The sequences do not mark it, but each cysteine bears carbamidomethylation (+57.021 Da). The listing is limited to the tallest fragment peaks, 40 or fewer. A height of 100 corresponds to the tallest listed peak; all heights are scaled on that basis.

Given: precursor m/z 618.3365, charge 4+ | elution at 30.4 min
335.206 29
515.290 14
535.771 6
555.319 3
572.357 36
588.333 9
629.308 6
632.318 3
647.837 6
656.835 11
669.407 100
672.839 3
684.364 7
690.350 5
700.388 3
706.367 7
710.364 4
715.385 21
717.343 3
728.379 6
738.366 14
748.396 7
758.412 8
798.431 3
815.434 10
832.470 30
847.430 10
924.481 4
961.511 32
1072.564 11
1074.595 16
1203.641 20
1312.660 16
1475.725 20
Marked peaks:
572.357 → y5
669.407 → y6 +P
335.206 → y6 2+
832.470 → y7 +Y
961.511 → y8 +E
1074.595 → y9 +I
1203.641 → y10 +E
758.412 → y13 2+ +PSK
815.434 → y14 2+ +N
924.481 → y15 2+ +W[Dioxidation]
1072.564 → y18 2+ +PAK
715.385 → y18 3+
748.396 → y19 3+ +V
728.379 → b19 3+
555.319 → y5-NH3
690.350 → b12-NH3 2+
629.308 → internal PAKW[Dioxidation]N
Matches:
1) VQVPAKW[Dioxidation]NPSKEIEYPGQVLR	85%
PTMs: dioxidation on W7; Intensity explained: 71%; Cleavages seen: 12 of 20; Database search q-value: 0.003; Source protein: Oxygen-evolving enhancer protein 2-1, chloroplastic (PSBP1, Q42029); Location: 105-125; Order not shown by the fragments: V1-Q2, P4-K6, P9-K11, G17-V19, L20-R21

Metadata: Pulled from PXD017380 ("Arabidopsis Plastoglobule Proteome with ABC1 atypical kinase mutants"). Source species: Arabidopsis thaliana. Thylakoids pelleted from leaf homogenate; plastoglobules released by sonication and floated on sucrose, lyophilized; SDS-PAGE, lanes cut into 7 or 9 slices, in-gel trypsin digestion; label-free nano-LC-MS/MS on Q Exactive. Proteolysis: trypsin. MS/MS acquired on Q Exactive.